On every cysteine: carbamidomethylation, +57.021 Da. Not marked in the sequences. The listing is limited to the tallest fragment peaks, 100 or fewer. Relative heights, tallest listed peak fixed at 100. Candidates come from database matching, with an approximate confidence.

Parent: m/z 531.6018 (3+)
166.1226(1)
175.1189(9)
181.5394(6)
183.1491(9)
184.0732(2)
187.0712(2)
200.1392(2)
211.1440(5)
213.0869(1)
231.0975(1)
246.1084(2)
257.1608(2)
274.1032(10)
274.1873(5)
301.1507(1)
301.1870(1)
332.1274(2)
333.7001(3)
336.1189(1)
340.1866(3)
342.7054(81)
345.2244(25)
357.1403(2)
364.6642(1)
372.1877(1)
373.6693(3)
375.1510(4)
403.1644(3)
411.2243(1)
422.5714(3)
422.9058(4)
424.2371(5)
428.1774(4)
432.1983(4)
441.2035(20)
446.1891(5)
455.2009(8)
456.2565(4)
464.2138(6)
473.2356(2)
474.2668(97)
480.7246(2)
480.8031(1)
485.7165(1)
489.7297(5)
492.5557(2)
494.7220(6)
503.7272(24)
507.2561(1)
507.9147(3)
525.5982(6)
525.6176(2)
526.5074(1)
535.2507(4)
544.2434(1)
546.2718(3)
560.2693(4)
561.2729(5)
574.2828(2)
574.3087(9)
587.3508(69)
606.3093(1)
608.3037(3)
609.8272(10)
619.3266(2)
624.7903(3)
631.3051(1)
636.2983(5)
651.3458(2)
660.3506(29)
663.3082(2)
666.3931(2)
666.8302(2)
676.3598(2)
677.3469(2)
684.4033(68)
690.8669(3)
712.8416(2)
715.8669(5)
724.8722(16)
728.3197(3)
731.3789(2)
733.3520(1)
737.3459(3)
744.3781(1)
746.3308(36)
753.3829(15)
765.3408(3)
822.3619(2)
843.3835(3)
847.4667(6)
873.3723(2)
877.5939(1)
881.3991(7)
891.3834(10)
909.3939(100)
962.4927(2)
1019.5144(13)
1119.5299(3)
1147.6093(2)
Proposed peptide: SGETAKGDYPLEAVR (0.99)
Formula: C68H109N19O25
Mass error: -0.4 ppm
Explained intensity: 87%
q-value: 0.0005
Protein: Pyruvate kinase PKM (PKM, P14618)
Position in protein: 362-376
Organism: Homo sapiens
Specificity: one end was not made by the enzyme
Order not fixed by the main ion series: none
Ions assigned: y_1 = 175.12, internal-PL-CO = 183.15, internal-GE = 187.07, internal-AK = 200.14, internal-PL = 211.14, internal-ET-H2O = 213.09, internal-ET = 231.10, a_3 = 246.11, y_2-NH3 = 257.16, b_3 = 274.10, y_2 = 274.19, internal-KGD = 301.15, internal-TAK = 301.19, y_6-H2O 2+ = 333.70, internal-GDY = 336.12, internal-PLE = 340.19, y_6 2+ = 342.71, y_3 = 345.22, b_4-H2O = 357.14, b_8-H2O 2+ = 364.66, internal-AKGD = 372.19, b_8 2+ = 373.67, b_4 = 375.15, internal-PLEA = 411.22, y_7 2+ = 424.24, b_5-H2O = 428.18, b_5 = 446.19, b_9 2+ = 455.20, y_4-H2O = 456.26, internal-KGDY = 464.21, y_8-NH3 2+ = 473.24, y_4 = 474.27, b_10-H2O 2+ = 494.72, b_10 2+ = 503.73, prec-H2O 3+ = 525.60, b_11 2+ = 560.27, b_6 = 574.28, y_10 2+ = 574.31, y_5 = 587.35, y_11 2+ = 609.83, b_12 2+ = 624.79, b_7 = 631.31, y_12-H2O 2+ = 651.35, y_12 2+ = 660.35, y_6-H2O = 666.39, y_6 = 684.40, y_13-H2O 2+ = 715.87, y_13 2+ = 724.87, b_8-H2O = 728.32, y_14-H2O 2+ = 744.38, b_8 = 746.33, y_14 2+ = 753.38, y_7 = 847.47, a_9 = 881.40, b_9-H2O = 891.38, b_9 = 909.39, y_8 = 962.49, y_9 = 1019.51, b_11 = 1119.53, y_10 = 1147.61

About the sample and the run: The sample was taken from Homo sapiens. Experimental condition: treatment: in situ SDA crosslinking with UV; fraction: SEC fraction 10. The digest was prepared with trypsin. Spectra were acquired on Orbitrap Eclipse.